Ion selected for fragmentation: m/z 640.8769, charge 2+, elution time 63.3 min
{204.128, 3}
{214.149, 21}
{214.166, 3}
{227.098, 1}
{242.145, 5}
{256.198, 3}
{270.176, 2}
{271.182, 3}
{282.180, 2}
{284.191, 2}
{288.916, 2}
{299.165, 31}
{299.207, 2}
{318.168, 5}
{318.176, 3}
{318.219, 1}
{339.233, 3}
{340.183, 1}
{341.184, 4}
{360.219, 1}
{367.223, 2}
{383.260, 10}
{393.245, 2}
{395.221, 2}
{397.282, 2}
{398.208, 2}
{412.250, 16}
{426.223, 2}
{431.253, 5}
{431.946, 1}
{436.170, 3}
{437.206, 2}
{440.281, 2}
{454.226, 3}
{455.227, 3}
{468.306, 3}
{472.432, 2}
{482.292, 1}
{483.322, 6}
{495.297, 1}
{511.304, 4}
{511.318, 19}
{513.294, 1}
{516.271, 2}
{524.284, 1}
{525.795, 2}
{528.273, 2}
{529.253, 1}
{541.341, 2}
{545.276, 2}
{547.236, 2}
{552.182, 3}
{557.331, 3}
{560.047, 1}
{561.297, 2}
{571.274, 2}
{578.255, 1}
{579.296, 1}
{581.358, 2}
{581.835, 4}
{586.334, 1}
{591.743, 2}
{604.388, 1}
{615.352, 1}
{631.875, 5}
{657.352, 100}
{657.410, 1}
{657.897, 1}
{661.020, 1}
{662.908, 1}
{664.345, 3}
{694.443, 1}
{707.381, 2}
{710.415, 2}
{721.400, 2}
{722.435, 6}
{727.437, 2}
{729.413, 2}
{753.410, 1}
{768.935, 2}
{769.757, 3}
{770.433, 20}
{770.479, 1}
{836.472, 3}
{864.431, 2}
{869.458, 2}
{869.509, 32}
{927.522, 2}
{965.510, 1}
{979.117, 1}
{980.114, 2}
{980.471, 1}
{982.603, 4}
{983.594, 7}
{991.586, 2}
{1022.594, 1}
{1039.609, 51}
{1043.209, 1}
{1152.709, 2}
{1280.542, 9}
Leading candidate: [+57.0215]-AIGLVIPELNGK
Confidence: probable
Modified residues: carbamidomethylation on the N-terminus
Formula: C58H101N15O17
Precursor mass error: -8.4 ppm
Backbone bonds with an ion: 8 of 11
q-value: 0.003
Fragment assignments: y6 = 657.352, y10 = 1039.609, y8 = 869.509, b3 = 299.165, y7 = 770.433, b5 = 511.318, b4 = 412.250, int IGLV = 383.260, a5 = 483.322, parent-H2O(2+) = 631.875, b2 = 242.145, y4 = 431.253, y9 = 982.603, y10-H2O(2+) = 511.304, y3 = 318.176, int PELN = 454.226, y11 = 1152.709, y7-NH3 = 753.410, int IPE = 340.183, y10-NH3 = 1022.594

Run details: The sample was digested using trypsin.